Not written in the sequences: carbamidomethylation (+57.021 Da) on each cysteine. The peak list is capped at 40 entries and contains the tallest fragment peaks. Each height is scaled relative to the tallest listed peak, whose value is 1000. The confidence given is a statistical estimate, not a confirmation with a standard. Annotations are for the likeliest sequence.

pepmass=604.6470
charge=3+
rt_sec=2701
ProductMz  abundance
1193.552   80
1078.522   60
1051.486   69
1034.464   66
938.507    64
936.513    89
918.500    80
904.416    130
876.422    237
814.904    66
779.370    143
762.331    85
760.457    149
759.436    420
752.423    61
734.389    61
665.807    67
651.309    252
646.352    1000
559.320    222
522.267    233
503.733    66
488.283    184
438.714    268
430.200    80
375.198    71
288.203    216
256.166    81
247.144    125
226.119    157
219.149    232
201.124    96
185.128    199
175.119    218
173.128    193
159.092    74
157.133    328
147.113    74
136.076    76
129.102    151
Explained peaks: y1 = 175.119, y3 = 375.198, y4 = 522.267, y5 = 651.309, y6 = 779.370, y7 = 876.422, y7^2 = 438.714, y9 = 1078.522, y10 = 1193.552, y11^2 = 665.807, b2 = 185.128, b3 = 256.166, b9 = 936.513, y7-17^2 = 430.200, b9-18 = 918.500, a2 = 157.133
Proposed peptide: ALALLHDTTPQEFAER
Certainty: 0.99
Next best: -
Mods: none | Molecular formula: C80H126N22O26 | Mass error: -1.2 ppm | Explained intensity: 38% | Bond coverage: 11 of 15 | Measured neutral mass: 1810.919 Da | Order not shown by the fragments: A1-L2, A14-E15
Probable co-eluting peptide: VFDKDQNGFISAAELR/3 at m/z 603.98, with b2 = 247.144, y2 = 288.203, y4 = 488.283, y5 = 559.320, y6 = 646.352, y7 = 759.436, b8 = 904.416, b9 = 1051.486

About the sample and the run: The specimen is from Frankia alni. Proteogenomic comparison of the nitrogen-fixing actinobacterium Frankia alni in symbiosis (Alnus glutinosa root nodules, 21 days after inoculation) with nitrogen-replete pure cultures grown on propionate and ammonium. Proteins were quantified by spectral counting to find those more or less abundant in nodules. Sample conditions: strain: ACN14a. Proteins were cut into peptides with trypsin. These spectra were measured on Q Exactive HF.